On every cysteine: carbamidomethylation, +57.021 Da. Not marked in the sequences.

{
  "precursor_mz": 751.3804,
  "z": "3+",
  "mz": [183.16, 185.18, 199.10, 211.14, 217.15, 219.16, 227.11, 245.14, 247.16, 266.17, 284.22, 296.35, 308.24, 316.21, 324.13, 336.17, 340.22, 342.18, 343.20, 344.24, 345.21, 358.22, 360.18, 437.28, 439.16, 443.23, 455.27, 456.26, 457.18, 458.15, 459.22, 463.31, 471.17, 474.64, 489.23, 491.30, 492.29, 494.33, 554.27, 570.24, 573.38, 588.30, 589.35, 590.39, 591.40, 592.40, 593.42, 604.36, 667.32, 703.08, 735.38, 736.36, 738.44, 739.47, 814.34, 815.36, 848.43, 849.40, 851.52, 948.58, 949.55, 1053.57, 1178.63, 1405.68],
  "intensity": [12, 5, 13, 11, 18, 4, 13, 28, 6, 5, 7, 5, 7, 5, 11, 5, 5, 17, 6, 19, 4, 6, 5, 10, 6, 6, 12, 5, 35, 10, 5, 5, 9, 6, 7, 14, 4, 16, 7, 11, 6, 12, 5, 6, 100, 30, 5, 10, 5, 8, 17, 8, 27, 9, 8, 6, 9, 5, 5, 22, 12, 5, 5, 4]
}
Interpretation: EDPFVFIPEDDPLFPPIEK[Label:13C(6)15N(2)] - 0.99
Mods: a heavy SILAC label on K19; Elemental formula: C102[13C]6H154N18[15N]2O32; Calculated mass: 2251.1180 Da; Precursor mass error: +0.6 ppm; Matched intensity: 61%; Organism: Homo sapiens; Neutral mass: 2251.119 Da; Stretches of unproven order: E1-D2, P8-E9, E18-K19
Ions assigned: 284.22 -> y2 | 199.10 -> y3(2+) | 494.33 -> y4 | 591.40 -> y5 | 296.35 -> y5(2+) | 738.44 -> y6 | 851.52 -> y7 | 948.58 -> y8 | 1178.63 -> y10 | 703.08 -> y12(2+) | 245.14 -> b2 | 342.18 -> b3 | 489.23 -> b4 | 588.30 -> b5 | 735.38 -> b6 | 848.43 -> b7 | 266.17 -> y2-18 | 573.38 -> y5-18 | 227.11 -> b2-18 | 324.13 -> b3-18 | 471.17 -> b4-18 | 570.24 -> b5-18 | 217.15 -> a2 | 589.35 -> b5 iso1 | 592.40 -> y5 iso1 | 736.36 -> b6 iso1 | 739.47 -> y6 iso1 | 849.40 -> b7 iso1 | 949.55 -> y8 iso1

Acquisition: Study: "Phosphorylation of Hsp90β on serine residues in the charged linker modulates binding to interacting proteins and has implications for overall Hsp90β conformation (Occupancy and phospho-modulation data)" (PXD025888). Biological source: Homo sapiens. Which instrument? Orbitrap Fusion. Fragment m/z values are accurate only to about 0.5.